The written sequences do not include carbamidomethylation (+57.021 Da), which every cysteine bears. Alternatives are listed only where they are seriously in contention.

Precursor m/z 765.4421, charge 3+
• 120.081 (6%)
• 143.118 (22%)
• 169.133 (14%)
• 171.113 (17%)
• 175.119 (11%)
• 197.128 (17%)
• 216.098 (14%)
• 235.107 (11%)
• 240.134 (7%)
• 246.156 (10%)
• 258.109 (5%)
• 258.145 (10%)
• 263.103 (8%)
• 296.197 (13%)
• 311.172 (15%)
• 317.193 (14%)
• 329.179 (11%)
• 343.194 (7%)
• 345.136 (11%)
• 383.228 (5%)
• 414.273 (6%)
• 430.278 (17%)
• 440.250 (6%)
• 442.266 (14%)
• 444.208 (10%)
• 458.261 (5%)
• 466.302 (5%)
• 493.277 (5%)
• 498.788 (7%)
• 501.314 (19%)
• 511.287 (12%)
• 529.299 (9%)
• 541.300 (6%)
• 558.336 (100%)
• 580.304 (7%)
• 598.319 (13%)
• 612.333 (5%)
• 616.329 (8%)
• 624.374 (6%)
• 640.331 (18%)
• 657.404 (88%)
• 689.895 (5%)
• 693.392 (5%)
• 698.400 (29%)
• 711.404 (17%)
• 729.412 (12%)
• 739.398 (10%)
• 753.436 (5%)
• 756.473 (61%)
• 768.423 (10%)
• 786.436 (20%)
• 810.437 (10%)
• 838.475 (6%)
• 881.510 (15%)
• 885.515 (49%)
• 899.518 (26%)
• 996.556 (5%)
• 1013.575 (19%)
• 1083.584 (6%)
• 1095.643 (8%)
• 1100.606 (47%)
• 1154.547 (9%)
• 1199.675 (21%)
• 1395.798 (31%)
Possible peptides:
1. AVSALSSLGLPVVSQEVVGALAAR 0.99
Modifications: none | Precursor mass error: +1.7 ppm | Cleavages seen: 21 of 23 | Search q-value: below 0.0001 | Measured neutral mass: 2293.304 Da | Residues whose order the peaks leave open: A1-V2, P11-V12
Annotated peaks:
mz,ion
143.118,a2
169.133,PV-CO internal
171.113,b2
175.119,y1
197.128,PV internal
216.098,SQ internal
240.134,b3-H2O
246.156,y2
258.109,QE internal
258.145,b3
296.197,PVV internal
311.172,b4-H2O
317.193,y3
329.179,b4
383.228,PVVS internal
414.273,a5
430.278,y4
442.266,b5
444.208,VSQE internal
501.314,y5
511.287,b6-H2O
529.299,b6
558.336,y6
598.319,b7-H2O
616.329,b7
640.331,PVVSQE internal
657.404,y7
698.400,y14^2+
711.404,b8-H2O
729.412,b8
756.473,y8
768.423,b9-H2O
786.436,b9
881.510,b10-H2O
885.515,y9
899.518,b10
1013.575,y10
1083.584,y11-NH3
1095.643,b12
1100.606,y11
1199.675,y12
1395.798,y14

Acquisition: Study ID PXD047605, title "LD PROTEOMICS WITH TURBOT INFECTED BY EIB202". The sample comes from Scophthalmus maximus. Proteins were proteolysed with trypsin. Mass spectrometer Q Exactive HF, fragmentation HCD.